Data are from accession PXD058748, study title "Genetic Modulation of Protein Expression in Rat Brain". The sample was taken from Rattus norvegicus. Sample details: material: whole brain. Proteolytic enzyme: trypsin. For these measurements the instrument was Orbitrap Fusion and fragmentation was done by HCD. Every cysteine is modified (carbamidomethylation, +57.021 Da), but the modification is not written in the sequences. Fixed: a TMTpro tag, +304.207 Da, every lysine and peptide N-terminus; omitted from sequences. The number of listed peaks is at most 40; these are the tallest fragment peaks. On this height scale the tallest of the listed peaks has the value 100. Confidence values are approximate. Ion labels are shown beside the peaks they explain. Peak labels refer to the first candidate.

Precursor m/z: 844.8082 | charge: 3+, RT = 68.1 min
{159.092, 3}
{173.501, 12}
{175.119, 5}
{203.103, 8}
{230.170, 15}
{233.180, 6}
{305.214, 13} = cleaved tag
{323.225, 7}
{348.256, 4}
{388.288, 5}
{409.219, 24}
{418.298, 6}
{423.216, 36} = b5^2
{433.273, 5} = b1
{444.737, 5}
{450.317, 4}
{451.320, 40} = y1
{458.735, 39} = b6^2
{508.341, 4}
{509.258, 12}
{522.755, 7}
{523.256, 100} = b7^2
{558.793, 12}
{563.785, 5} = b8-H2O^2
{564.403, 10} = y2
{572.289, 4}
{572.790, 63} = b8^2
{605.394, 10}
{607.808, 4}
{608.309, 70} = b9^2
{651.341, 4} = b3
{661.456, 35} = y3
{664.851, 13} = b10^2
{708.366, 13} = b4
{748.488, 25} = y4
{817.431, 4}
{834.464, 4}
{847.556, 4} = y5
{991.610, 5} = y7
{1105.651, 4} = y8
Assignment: QMSGHAEVALVNGSVSPLK (confidence 99%)
PTMs: only the fixed ones
Calculated mass: 2531.4027 Da
Precursor error: +0.0 ppm
Bonds covered: 16 of 18
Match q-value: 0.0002
From protein: Ankyrin-3 (Ank3, O70511)
Residues: 1705-1723